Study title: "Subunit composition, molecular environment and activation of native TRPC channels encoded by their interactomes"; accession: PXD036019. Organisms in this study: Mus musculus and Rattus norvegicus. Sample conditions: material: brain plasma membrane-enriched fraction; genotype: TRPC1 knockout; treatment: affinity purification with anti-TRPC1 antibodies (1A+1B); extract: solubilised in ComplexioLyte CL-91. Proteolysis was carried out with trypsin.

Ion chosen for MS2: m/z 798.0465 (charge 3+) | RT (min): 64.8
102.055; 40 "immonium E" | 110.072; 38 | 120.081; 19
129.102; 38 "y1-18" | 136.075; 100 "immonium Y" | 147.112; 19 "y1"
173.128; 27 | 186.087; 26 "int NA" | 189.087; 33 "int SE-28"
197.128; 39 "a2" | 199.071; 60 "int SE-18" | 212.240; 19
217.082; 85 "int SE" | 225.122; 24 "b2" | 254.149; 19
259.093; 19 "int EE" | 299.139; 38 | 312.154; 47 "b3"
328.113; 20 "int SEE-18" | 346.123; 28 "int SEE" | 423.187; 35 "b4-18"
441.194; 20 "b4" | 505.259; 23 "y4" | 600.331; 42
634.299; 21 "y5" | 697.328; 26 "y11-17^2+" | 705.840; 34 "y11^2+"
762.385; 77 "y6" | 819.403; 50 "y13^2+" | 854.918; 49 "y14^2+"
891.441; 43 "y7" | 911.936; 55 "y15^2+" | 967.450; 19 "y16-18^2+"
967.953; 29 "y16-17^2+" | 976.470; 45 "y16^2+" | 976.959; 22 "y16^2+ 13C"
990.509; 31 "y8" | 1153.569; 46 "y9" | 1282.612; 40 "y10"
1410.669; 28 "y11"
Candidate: (pyro)-QLSEENANLQEYVEKETQEK
Reliability: near certain, 99%
Calculated mass: 2391.1078 Da | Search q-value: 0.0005 | Neutral mass: 2391.118 Da | Order taken from the database: Q1-L2, N8-L9, T17-E19